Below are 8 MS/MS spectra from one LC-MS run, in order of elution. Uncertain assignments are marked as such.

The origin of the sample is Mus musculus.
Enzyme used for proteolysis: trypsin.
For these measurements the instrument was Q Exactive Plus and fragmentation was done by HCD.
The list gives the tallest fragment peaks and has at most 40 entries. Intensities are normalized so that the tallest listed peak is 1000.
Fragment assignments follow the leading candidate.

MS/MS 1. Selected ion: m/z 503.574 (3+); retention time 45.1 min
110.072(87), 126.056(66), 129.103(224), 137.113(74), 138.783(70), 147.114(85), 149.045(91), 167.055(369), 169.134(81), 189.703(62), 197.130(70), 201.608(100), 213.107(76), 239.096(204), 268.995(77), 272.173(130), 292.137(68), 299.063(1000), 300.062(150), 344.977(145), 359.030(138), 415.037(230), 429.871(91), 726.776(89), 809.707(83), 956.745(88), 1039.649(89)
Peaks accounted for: nothing assigned
Leading candidate: not identified

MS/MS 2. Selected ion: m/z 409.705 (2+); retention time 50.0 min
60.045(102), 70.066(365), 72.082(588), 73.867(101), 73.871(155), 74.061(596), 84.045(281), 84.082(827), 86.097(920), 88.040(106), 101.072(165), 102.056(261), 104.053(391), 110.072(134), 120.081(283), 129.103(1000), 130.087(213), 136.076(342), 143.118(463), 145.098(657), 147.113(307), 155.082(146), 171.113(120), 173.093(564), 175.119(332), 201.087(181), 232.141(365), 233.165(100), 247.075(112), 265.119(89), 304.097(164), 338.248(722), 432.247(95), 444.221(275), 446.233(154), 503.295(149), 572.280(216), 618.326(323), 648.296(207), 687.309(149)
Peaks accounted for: immonium S at 60.045 | immonium P at 70.066 | immonium L/I at 86.097 | immonium D at 88.040 | a2+ at 143.118 | b2+ at 171.113 | y1+ at 175.119 | y4+ at 446.233 | y6+ at 648.296
Leading candidate: GLSDSSPR (0.30)

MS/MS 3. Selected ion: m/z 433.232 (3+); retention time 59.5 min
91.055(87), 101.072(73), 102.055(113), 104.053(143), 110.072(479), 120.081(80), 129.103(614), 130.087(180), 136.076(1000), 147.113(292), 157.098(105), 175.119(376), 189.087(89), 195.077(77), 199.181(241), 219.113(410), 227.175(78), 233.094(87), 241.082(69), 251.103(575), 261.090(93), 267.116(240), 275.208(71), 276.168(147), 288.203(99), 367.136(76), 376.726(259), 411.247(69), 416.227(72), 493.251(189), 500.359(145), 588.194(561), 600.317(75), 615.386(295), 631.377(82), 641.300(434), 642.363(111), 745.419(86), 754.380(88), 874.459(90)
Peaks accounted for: nothing assigned
Leading candidate: no reliable match

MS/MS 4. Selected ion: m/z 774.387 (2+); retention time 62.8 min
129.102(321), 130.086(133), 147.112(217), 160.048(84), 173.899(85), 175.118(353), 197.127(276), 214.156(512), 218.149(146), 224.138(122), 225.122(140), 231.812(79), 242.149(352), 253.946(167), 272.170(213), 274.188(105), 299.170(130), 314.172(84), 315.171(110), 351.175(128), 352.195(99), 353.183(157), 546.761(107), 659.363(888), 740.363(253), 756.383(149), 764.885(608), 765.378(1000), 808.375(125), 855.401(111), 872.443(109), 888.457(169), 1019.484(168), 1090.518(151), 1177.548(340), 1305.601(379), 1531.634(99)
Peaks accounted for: nothing assigned
Leading candidate: no reliable match

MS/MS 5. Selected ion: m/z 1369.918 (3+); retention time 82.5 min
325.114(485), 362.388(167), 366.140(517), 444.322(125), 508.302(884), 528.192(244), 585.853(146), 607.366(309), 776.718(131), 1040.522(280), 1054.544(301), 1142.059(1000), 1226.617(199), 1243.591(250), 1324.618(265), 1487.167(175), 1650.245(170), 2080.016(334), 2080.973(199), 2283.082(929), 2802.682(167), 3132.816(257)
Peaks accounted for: nothing assigned
Leading candidate: no reliable match

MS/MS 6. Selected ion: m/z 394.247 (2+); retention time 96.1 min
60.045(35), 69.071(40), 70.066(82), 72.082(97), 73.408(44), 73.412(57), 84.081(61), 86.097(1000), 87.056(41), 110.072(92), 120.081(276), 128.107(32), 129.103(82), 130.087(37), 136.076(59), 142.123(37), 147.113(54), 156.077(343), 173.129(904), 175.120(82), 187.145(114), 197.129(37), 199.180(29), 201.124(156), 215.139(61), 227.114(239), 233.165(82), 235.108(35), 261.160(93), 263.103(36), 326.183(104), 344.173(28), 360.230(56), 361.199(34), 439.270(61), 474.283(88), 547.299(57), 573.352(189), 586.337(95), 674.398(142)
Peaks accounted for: immonium V at 72.082 | immonium K-NH3 at 84.081 | immonium L/I at 86.097 | immonium N at 87.056 | y1-H2O+ at 129.103 | y1-NH3+ at 130.087 | y1+ at 147.113 | a2+ at 187.145 | b2-H2O+ at 197.129 | b2+ at 215.139 | y2+ at 261.160 | y4+ at 474.283 | y5+ at 573.352
Leading candidate: TIVRGNK (0.60)

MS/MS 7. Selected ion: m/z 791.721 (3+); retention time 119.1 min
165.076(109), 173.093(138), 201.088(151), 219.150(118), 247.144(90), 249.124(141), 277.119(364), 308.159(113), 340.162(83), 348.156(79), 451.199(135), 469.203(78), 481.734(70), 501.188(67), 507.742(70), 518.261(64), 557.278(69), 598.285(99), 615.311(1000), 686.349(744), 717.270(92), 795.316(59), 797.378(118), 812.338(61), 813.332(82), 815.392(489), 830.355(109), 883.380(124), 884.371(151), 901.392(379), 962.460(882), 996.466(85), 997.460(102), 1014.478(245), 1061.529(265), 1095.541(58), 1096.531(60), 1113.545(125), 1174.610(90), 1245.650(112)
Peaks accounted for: nothing assigned
Leading candidate: no reliable match

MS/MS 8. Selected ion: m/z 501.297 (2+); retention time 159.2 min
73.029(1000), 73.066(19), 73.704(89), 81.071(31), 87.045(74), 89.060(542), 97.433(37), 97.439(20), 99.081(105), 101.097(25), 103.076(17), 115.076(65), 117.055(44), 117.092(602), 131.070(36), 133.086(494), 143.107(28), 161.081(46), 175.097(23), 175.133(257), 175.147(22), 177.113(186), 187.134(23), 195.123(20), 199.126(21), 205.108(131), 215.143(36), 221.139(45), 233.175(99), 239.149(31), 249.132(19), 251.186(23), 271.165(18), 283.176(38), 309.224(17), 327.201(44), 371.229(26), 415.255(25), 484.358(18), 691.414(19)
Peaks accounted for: nothing assigned
Leading candidate: unidentified